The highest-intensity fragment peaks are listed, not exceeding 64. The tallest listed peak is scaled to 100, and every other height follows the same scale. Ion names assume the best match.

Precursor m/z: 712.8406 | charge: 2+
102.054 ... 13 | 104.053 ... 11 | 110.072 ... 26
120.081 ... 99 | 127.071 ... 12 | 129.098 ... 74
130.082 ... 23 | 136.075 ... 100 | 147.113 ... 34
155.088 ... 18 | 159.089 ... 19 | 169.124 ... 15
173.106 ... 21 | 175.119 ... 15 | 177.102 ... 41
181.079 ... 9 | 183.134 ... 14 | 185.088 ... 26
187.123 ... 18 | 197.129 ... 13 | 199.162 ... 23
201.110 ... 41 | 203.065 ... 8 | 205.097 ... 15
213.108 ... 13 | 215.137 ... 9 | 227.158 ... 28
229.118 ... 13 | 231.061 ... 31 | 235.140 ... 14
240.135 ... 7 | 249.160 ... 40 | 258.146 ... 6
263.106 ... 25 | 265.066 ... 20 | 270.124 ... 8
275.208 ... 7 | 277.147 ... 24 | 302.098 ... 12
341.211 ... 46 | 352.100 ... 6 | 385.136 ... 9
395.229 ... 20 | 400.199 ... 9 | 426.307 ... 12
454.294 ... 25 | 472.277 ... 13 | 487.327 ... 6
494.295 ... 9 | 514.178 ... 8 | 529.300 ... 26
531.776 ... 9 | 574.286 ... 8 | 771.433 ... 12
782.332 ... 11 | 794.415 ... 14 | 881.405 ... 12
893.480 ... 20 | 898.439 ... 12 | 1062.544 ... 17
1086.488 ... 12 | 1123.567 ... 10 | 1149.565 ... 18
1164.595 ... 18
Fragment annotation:
102.054  imm E
120.081  imm F
147.113  y1
159.089  imm W
203.065  a2
231.061  b2
302.098  b3
385.136  b4-H2O
395.229  y3
400.199  int(VNW)
494.295  y4
514.178  b5-H2O
794.415  y6
893.480  y7
1123.567  y9
Top candidate: DDATEVNWVTFK, probability 99%
Mods: none
Molecular formula: C64H93N15O22
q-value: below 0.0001
Protein: Coactosin-like protein (COTL1, A0A8V0XP83)
Residues: 19-30
Residues the ladder does not order: T4-E5, N7-W8, T10-F11

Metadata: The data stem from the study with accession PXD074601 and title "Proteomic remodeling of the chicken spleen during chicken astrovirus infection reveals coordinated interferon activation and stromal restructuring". Material from Gallus gallus was analysed. Sample conditions: strain: specific-pathogen-free White Leghorn; material: spleen; time: 4 days post-infection. Digestion protease: trypsin. Acquisition was done on Q Exactive.